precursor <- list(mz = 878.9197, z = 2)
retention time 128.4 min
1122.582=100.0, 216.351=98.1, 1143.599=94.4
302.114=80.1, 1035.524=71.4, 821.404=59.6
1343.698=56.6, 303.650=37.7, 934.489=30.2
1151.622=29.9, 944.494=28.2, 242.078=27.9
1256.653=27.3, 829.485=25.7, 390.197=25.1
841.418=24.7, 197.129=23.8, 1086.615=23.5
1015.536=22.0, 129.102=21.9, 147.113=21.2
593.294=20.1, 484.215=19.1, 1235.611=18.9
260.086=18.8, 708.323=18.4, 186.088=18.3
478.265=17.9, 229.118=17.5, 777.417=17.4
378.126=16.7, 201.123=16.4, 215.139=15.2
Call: GSDFDLSTILDDSLMK, 0.99
Modifications: none
Precursor mass error: +0.7 ppm
Intensity explained: 37%
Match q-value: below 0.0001
Peak identities: 129.102 (y1-H2O) | 147.113 (y1) | 242.078 (b3-H2O) | 260.086 (b3) | 378.126 (internal-DFD) | 478.265 (y4) | 593.294 (y5) | 708.323 (y6) | 821.404 (y7) | 934.489 (y8) | 1035.524 (y9) | 1122.582 (y10)

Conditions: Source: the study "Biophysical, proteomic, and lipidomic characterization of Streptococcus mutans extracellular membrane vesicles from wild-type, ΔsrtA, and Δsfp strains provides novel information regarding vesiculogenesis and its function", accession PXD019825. Sample: Streptococcus mutans serotype C. Conditions of this sample: material: cytoplasmic membrane; medium: Terleckyj defined medium; genotype: sfp deletion. The peptides result from digestion with trypsin. The instrument in this experiment was Q Exactive HF.